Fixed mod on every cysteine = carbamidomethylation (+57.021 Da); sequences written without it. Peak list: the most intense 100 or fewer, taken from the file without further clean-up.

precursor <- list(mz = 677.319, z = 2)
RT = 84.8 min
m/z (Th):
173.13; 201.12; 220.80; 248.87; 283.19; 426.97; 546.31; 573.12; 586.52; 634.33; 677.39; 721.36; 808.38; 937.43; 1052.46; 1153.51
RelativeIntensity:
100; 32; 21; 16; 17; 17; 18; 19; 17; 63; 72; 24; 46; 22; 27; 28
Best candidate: SITDESSPTFNR
Certainty: 99%
Modifications: none; Backbone bonds with an ion: 6 of 11; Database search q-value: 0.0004; Protein match: Uncharacterized protein (LOC112280553, A0A2K1KVS8); Protein positions: 170-181; Observed mass: 1352.623 Da
Peak labels: 634.33: y5 | 721.36: y6 | 808.38: y7 | 937.43: y8 | 1052.46: y9 | 1153.51: y10 | 201.12: b2 | 173.13: a2

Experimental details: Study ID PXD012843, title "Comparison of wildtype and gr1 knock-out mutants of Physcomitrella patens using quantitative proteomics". The sample was obtained from Physcomitrium patens. 15N metabolic labelling of protonema, mill homogenisation, SDS extraction, FASP tryptic digestion; nanoLC C18 50 cm gradient on Q Exactive Plus, positive mode, top-12 HCD data-dependent acquisition. Digested with trypsin. Spectra were acquired by HCD fragmentation.